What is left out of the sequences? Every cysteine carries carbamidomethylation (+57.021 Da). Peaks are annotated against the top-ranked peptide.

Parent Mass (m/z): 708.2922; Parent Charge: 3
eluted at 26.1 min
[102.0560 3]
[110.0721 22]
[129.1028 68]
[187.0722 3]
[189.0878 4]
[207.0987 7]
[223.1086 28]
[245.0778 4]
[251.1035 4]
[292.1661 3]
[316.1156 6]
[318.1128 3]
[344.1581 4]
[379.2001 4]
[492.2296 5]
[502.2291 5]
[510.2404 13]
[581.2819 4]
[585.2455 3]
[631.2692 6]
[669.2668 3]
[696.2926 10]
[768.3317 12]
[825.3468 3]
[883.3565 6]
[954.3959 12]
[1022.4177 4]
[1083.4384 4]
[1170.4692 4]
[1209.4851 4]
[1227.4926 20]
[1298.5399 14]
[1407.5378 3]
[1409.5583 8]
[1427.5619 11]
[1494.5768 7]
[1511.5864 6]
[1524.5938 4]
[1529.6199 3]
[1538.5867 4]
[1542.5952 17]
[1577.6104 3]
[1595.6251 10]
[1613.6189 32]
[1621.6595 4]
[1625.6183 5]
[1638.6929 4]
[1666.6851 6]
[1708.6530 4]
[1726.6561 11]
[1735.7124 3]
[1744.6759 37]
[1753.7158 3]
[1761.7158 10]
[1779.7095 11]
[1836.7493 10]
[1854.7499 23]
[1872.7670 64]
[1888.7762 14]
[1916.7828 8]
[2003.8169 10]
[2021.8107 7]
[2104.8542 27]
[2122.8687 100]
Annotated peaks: 102.0560 [y1-H2O], 110.0721 [immonium H], 187.0722 [internal AD], 189.0878 [y2-H2O], 207.0987 [y2], 223.1086 [y4(2+)], 245.0778 [internal DE], 251.1035 [b2], 292.1661 [internal YK], 316.1156 [internal ADE], 318.1128 [internal MAD], 344.1581 [y3], 379.2001 [b3], 492.2296 [b4-H2O], 502.2291 [y5], 510.2404 [b4], 581.2819 [b5], 585.2455 [b11(2+)], 631.2692 [y6], 669.2668 [b13-H2O(2+)], 768.3317 [y7], 825.3468 [b7], 883.3565 [y8], 954.3959 [y9], 1022.4177 [b10-H2O], 1083.4384 [y10], 1170.4692 [y11], 1209.4851 [y12-H2O], 1227.4926 [y12], 1298.5399 [y13], 1409.5583 [y14-H2O], 1427.5619 [y14], 1524.5938 [y15-H2O], 1542.5952 [y15], 1595.6251 [y16-H2O], 1613.6189 [y16], 1621.6595 [b15], 1726.6561 [y17-H2O], 1744.6759 [y17], 1761.7158 [b17-H2O], 1779.7095 [b17], 1854.7499 [y18-H2O], 1872.7670 [y18], 1888.7762 [a18], 1916.7828 [b18], 2003.8169 [b19], 2122.8687 [precursor]
ID: SYKMADEAGSEADHEGTHST (prob. 99%)
Modified residues: none
Precursor mass error: +0.1 ppm
Explained intensity: 77%
Bond coverage: 18 of 19
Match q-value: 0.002
Taxon: Homo sapiens

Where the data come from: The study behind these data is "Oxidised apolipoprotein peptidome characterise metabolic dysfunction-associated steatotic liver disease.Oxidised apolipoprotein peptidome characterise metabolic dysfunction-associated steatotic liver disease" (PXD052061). The sample was obtained from Homo sapiens. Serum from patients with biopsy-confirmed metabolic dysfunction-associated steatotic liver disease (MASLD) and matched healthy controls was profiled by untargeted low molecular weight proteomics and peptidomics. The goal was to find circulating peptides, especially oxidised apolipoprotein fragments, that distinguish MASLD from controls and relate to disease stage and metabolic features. Recorded for this sample: material: serum. Digestion protocol: none (no protease). Recorded on Q Exactive.